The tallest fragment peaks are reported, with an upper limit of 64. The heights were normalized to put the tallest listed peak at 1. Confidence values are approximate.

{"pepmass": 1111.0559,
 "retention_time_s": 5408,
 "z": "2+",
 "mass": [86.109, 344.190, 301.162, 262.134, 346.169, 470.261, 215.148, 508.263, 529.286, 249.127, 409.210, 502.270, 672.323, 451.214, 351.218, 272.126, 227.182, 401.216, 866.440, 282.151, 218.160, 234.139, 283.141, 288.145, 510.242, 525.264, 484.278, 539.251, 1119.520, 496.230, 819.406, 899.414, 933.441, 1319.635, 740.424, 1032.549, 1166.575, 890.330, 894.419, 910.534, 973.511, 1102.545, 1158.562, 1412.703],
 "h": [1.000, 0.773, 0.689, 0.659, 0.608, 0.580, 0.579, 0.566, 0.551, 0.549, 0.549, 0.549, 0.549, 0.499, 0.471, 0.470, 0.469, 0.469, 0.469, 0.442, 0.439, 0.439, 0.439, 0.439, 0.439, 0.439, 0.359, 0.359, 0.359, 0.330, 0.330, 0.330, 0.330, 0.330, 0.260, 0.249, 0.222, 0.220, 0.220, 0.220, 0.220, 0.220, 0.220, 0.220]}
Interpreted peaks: 344.19 = b3-H2O, 529.29 = b5-H2O, 672.32 = y5, 525.26 = y4, 1119.52 = y9, 819.41 = y6, 933.44 = y7, 1319.64 = y11, 1032.55 = y8, 1102.55 = parent-NH3++
ID: LTFNALLESLSVNFFQSYK
Confidence in the match: fairly high
PTMs: none
Elemental formula: C105H157N23O30
Precursor mass error: -22.2 ppm
Bond coverage: 7 of 18
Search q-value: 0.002

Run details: Sample conditions: organism: Helicobacter pylori. enzyme=trypsin.